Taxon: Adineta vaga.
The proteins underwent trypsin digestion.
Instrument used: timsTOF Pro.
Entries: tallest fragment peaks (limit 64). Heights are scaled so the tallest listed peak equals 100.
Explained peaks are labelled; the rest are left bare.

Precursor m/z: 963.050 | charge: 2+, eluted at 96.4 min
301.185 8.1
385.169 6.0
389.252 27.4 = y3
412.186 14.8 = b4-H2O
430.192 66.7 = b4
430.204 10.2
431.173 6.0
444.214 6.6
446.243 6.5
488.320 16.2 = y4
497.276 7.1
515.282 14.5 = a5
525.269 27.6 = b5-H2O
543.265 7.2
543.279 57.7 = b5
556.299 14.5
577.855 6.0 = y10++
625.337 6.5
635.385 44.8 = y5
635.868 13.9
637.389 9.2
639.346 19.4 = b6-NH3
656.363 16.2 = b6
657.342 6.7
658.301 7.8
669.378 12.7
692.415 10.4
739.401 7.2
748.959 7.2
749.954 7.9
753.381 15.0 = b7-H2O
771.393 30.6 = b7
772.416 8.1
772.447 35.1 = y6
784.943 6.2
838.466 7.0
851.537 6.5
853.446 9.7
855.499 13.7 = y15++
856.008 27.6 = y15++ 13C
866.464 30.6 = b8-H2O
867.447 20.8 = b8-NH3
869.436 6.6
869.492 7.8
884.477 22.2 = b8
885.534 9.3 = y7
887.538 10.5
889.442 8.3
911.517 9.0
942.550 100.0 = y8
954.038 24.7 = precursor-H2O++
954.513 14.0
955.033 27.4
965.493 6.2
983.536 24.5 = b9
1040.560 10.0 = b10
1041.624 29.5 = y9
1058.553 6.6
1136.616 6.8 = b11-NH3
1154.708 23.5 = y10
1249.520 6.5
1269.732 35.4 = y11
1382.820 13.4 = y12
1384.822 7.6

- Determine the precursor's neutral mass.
  Multiplying (m/z − 1.00728) by 2 gives a neutral mass of 1924.085 Da.

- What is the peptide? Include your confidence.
  NTVDILDLVGLHFVITR, 0.99

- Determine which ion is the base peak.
  At m/z 942.550: y8, corresponding to the last 8 residues (GLHFVITR), charge 1+.